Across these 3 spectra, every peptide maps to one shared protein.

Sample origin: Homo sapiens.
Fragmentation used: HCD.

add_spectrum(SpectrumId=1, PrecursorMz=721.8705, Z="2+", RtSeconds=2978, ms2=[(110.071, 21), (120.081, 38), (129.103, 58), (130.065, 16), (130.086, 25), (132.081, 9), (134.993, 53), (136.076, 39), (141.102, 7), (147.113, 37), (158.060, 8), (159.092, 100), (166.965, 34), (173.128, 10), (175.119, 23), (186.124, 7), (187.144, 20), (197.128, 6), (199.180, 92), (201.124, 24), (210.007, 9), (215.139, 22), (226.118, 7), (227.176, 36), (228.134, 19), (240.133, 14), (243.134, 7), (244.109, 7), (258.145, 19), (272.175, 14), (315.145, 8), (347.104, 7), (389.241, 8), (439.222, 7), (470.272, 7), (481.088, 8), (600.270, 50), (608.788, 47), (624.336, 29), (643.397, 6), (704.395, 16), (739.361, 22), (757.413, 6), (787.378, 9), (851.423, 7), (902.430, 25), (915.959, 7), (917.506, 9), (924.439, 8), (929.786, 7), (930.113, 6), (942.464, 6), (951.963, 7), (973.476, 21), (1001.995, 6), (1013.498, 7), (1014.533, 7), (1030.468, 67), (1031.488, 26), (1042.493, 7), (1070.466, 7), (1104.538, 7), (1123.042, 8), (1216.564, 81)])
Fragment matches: y1+ +K 147.113, y3+ +YE 439.222, y5+ +GK 624.336, y6+ +D 739.361, y7+ +Y 902.430, y8+ +A 973.476, y9+ +G 1030.468, y10+ +W 1216.564, y10++ 608.788, b2+ +II 227.176, b4+ +WG 470.272, y1-H2O+ 129.103, y1-NH3+ 130.086, y2-H2O+ 258.145, y10-NH3++ 600.270, a2+ 199.180, internal GK 186.124, internal WG 244.109, internal WGA 315.145, imm(Y) 136.076, imm(W) 159.092
Call: IIWGAYDGKYEK
Assignment confidence: 99%

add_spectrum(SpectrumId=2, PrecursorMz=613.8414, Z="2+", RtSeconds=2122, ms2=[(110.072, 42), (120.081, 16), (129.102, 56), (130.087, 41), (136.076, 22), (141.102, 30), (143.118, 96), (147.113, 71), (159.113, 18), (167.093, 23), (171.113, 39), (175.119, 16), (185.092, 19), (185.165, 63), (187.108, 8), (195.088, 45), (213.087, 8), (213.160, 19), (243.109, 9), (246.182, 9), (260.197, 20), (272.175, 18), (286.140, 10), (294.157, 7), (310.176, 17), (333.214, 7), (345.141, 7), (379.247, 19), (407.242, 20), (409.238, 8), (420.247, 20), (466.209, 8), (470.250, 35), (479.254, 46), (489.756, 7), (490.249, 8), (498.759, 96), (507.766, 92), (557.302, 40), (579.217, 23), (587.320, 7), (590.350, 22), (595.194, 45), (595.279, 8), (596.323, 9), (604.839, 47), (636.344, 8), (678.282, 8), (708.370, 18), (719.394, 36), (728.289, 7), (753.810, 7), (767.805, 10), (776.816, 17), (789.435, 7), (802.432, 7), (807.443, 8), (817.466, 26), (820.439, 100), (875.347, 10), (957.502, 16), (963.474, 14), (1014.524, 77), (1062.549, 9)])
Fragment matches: y1+ +K 147.113, y2+ +V 246.182, y3+ +S 333.214, y4+ +S 420.247, y6+ +AV 590.350, y7+ +E 719.394, y8+ +T 820.439, y9+ +H 957.502, y9++ 479.254, y10+ +G 1014.524, y10++ 507.766, y11++ +V 557.302, b2+ +LV 213.160, b4+ +GH 407.242, b7+ +TEA 708.370, b8+ +V 807.443, y1-H2O+ 129.102, y1-NH3+ 130.087, y8-H2O+ 802.432, y9-H2O++ 470.250, y10-H2O++ 498.759, b8-H2O+ 789.435, b11-H2O+ 1062.549, a2+ 185.165, a4+ 379.247, p-H2O++ 604.839, internal AV-CO 143.118, internal VS-CO 159.113, internal GH-CO 167.093, internal AV 171.113, internal VS 187.108, internal GH 195.088, internal VGH 294.157, imm(H) 110.072
Call: LVGHTEAVSSVK
Assignment confidence: 99%

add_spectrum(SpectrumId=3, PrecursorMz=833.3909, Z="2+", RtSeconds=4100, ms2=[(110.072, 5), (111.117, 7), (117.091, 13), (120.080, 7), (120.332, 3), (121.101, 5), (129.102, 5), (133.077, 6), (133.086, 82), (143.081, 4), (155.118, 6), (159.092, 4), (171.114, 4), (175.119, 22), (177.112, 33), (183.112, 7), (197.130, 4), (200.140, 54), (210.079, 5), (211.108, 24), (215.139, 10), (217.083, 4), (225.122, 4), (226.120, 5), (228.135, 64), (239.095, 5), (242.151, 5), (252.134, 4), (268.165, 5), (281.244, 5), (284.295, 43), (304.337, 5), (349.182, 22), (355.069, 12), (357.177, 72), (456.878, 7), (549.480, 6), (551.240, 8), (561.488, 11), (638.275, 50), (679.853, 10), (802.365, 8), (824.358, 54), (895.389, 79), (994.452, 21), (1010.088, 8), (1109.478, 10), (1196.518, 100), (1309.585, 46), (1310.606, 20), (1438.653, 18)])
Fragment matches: y1+ +R 175.119, y3+ +SS 349.182, y5+ +SD 551.240, y6+ +S 638.275, y7+ +W 824.358, y8+ +A 895.389, y9+ +V 994.452, y10+ +D 1109.478, y11+ +S 1196.518, y12+ +I 1309.585, y13+ +E 1438.653, b2+ +NL 228.135, b3+ +E 357.177, b2-NH3+ 211.108, a2+ 200.140, internal VA 171.114, imm(W) 159.092
Call: NLEISDVAWSSDSSR
Assignment confidence: 99%

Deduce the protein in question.
WD repeat-containing protein 5B (WDR5B, Q86VZ2).

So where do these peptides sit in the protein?
LVGHTEAVSSVK (37-48), IIWGAYDGKYEK (66-77), NLEISDVAWSSDSSR (83-97).

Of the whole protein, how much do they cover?
Of 330 residues, they cover 39 (12%).